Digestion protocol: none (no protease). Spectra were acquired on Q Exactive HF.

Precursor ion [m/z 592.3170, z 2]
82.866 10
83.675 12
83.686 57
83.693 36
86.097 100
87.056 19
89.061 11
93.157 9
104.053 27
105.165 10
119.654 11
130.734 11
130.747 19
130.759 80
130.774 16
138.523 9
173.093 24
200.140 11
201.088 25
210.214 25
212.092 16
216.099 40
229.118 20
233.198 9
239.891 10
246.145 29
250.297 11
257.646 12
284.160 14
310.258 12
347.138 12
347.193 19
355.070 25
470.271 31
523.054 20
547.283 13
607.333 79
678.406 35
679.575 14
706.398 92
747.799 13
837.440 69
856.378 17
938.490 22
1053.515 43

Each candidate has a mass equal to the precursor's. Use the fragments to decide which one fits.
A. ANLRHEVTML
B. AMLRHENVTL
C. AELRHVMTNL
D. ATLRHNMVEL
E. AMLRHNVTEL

Option C.

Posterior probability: 0.99
Peak identities:
- imm L/I, 86.097
- b6, 706.398
- b5, 607.333
- b7, 837.440
- internal TN, 216.099
- a6, 678.406
- b4, 470.271
- y2, 246.145
- imm M, 104.053
- b2, 201.088
- a2, 173.093
- b8, 938.490
- y2-NH3, 229.118
- y3, 347.193
- imm N, 87.056
- internal MTN, 347.138